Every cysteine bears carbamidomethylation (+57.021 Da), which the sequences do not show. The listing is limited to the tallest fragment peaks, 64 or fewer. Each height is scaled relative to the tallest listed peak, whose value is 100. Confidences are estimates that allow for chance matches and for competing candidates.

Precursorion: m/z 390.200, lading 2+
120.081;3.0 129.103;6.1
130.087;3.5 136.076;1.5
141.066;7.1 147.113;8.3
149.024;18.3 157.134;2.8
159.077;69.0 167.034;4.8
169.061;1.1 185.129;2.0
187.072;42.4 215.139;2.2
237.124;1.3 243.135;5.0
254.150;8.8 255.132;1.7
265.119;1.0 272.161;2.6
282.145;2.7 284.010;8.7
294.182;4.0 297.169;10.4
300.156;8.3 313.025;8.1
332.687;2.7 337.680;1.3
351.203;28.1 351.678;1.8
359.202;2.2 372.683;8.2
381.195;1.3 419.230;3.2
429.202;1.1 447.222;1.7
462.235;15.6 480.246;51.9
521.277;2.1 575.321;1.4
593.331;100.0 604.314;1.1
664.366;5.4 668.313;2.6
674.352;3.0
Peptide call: DALQ[Deamidated]GFK (high)
Elemental formula: C35H54N8O12
Calculated monoisotopic mass: 778.3861 Da
Intensity explained: 81%
Ion assignments: 147.113 [y(1)] | 294.182 [y(2)] | 351.203 [y(3)] | 480.246 [y(4)] | 593.331 [y(5)] | 297.169 [y(5) 2+] | 664.366 [y(6)] | 332.687 [y(6) 2+] | 187.072 [b(2)] | 300.156 [b(3)] | 429.202 [b(4)] | 129.103 [y(1)-H2O] | 130.087 [y(1)-NH3] | 462.235 [y(4)-H2O] | 169.061 [b(2)-H2O] | 282.145 [b(3)-H2O] | 159.077 [a(2)] | 272.161 [a(3)] | 381.195 [prec-H2O 2+] | 157.134 [AL-CO internal] | 185.129 [AL internal] | 215.139 [LQ[Deamidated]-CO internal] | 243.135 [LQ[Deamidated] internal] | 447.222 [LQ[Deamidated]GF internal] | 120.081 [Imm-F]

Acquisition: Sample origin: Homo sapiens. The protease used was trypsin. Peptides were fragmented with HCD.